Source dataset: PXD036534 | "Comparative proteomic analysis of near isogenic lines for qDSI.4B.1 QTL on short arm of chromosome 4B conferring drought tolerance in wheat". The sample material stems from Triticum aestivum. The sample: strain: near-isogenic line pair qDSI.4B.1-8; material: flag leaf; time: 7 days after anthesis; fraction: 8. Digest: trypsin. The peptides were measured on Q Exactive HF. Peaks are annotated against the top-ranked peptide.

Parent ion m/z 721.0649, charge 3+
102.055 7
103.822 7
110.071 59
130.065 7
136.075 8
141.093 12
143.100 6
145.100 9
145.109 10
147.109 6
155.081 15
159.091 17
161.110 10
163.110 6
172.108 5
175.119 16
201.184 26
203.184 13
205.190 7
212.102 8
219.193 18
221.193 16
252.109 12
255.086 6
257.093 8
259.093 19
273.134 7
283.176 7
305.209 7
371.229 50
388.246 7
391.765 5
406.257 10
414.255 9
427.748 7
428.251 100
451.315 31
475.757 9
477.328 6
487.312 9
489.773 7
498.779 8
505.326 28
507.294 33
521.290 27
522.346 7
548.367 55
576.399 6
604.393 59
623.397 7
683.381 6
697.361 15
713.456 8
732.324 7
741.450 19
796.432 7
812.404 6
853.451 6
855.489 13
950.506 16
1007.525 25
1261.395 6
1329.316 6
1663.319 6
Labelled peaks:
110.071  immonium H
155.081  int. GP
159.091  immonium W
212.102  int. GPG
252.109  int. HN
305.209  intact tag
371.229  b4^2
406.257  b1
428.251  b5^2
451.315  y1
475.757  y6^2
477.328  a2
487.312  b2-H2O
505.326  b2
521.290  b6^2
548.367  y2
576.399  a3
604.393  b3
683.381  b10^2
697.361  y3
713.456  a4
741.450  b4
796.432  y4
853.451  y5
855.489  b5
950.506  y6
1007.525  y7
Peptide: (itraq8)-TVVHNWLGPGVC(mmts)PK(itraq8), probability 0.99
Elemental formula: C84[13C]14H157N25[15N]2O23S2
Precursor mass error: -3.2 ppm
Matched intensity: 64%
Bonds covered: 13 of 13
Residues whose order the peaks leave open: none